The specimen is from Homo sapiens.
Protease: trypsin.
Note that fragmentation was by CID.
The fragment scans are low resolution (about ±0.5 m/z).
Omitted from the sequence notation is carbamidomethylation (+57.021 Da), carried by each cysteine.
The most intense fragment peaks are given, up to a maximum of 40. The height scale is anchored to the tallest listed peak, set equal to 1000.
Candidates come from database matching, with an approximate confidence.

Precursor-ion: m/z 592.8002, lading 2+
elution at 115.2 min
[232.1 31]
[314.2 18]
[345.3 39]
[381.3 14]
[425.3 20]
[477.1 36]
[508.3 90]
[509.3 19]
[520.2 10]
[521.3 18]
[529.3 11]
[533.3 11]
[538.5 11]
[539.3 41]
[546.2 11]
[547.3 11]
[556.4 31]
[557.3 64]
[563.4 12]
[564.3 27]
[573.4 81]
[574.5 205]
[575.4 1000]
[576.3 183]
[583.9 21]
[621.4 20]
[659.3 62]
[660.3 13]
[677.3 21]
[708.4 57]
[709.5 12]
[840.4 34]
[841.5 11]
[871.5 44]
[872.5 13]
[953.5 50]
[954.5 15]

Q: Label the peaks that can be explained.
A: 508.3 -> y4, 659.3 -> b6-18, 708.4 -> y6, 953.5 -> b8, 871.5 -> y7, 345.3 -> y3, 477.1 -> b4, 840.4 -> b7, 232.1 -> y2, 564.3 -> b5, 583.9 -> precursor-18^2+, 677.3 -> b6, 509.3 -> y4 M+1, 954.5 -> b8 M+1, 872.5 -> y7 M+1, 660.3 -> b6-18 M+1, 709.5 -> y6 M+1, 841.5 -> b7 M+1

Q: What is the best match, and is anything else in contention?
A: [Formyl]-VGEYSLYIGR (good, 90%)